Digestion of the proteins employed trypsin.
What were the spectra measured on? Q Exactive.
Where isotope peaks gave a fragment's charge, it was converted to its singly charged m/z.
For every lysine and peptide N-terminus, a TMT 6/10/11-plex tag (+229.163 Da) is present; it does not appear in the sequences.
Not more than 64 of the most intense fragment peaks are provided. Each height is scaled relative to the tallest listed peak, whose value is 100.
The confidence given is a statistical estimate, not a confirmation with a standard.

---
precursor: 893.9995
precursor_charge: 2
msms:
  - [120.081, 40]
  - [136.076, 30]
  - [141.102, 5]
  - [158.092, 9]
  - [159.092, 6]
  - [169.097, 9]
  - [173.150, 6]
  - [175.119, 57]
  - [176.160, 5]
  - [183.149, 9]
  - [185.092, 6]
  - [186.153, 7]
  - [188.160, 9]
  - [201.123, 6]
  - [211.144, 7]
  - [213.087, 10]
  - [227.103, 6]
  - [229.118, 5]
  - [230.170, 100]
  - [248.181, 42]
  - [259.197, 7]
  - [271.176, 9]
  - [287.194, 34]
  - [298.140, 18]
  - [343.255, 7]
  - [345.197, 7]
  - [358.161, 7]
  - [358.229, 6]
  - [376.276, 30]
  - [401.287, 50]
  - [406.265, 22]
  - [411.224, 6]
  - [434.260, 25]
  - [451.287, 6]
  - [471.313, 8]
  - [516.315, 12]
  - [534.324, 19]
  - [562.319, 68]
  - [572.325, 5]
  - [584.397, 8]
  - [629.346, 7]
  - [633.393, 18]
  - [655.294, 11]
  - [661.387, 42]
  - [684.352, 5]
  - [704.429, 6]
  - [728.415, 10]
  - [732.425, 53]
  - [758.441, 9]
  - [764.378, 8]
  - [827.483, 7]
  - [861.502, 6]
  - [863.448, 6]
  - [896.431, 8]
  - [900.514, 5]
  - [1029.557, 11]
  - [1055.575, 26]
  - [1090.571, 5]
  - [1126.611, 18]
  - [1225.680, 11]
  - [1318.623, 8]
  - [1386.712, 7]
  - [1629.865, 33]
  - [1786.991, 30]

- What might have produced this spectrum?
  {"GFQVAPAELEDLIR": 0.99}

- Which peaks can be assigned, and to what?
  y1+ = 175.119, y3+ = 401.287, y4+ = 516.315, y6+ = 758.441, y9+ = 1055.575, y10+ = 1126.611, y11+ = 1225.680, b1+ = 287.194, b2+ = 434.260, b3+ = 562.319, b4+ = 661.387, b5+ = 732.425, b7+ = 900.514, b8+ = 1029.557, b11+ = 1386.712, y1-NH3+ = 158.092, y2-NH3+ = 271.176, a1+ = 259.197, a2+ = 406.265, a3+ = 534.324, a4+ = 633.393, a5+ = 704.429, prec+ = 1786.991, internal AP-CO = 141.102, internal AP = 169.097, internal DL-CO = 201.123, internal DL = 229.118, internal PAE = 298.140, internal LED = 358.161, internal PAEL = 411.224, internal PAELED = 655.294, F immonium = 120.081, tag ion = 230.170

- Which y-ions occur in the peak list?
  y1, y3, y4, y6, y9, y10 and y11.